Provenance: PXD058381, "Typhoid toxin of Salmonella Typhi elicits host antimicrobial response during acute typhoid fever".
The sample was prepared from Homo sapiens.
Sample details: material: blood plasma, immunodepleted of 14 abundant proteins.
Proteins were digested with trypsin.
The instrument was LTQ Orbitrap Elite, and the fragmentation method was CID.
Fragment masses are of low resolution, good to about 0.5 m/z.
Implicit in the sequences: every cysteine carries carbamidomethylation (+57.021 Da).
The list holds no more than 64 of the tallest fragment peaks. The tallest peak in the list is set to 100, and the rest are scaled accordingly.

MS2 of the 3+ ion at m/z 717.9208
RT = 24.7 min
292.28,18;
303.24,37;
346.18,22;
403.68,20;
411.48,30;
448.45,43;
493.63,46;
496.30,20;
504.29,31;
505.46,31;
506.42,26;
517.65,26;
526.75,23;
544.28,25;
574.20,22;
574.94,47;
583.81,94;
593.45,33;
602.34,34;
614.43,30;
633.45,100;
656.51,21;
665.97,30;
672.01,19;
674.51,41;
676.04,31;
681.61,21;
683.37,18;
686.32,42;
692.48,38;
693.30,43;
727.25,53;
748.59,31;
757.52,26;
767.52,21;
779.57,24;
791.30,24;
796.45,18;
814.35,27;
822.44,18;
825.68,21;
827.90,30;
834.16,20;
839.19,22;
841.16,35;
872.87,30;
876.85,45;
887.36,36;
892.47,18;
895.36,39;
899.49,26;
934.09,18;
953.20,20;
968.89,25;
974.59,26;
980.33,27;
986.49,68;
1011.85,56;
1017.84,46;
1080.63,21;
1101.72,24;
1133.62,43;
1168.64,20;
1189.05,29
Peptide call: CCYDGACVNN(deam)DETCEQR
Certainty: possible
Other possibilities: CCYDGACVN(deam)NDETCEQR - unlikely
Species: Homo sapiens
Precursor neutral mass: 2150.741 Da
Fragment matches, assuming the first: 303.24 [y2], 493.63 [b8^2+], 526.75 [y8^2+], 574.20 [y4-H2O], 583.81 [y9^2+], 633.45 [y10^2+], 665.97 [b11^2+], 693.30 [y5], 727.25 [b6], 822.44 [y6], 887.36 [b7], 980.33 [b16-H2O^2+], 986.49 [b8]